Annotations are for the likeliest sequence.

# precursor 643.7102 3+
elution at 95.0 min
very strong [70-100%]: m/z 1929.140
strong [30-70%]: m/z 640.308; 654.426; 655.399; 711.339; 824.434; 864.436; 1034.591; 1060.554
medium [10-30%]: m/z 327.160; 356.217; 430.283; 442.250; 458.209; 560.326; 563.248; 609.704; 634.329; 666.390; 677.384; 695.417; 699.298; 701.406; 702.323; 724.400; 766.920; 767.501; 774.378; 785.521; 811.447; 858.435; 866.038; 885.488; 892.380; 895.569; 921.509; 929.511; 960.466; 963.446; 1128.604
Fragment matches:
y5	640.308
y7 +IA	824.434
y9 +PL	1034.591
b6	654.426
b7 +L	767.501
b8 +Q	895.569
precursor	1929.140
Call: KALIEVLQPLIAEHQAR, 0.90
Modifications: none
Theoretical neutral mass: 1928.1207 Da
Error: -6.2 ppm
Source protein: Tryptophan--tRNA ligase, cytoplasmic (WARS1, P23381)
Protein positions: 432-448
Protein's organism: Homo sapiens

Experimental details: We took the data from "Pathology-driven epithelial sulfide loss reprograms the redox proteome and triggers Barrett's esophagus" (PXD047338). In terms of species, the sample is from Homo sapiens. The sample: material: esophageal biopsy. Protease: trypsin. Source instrument: timsTOF Pro 2.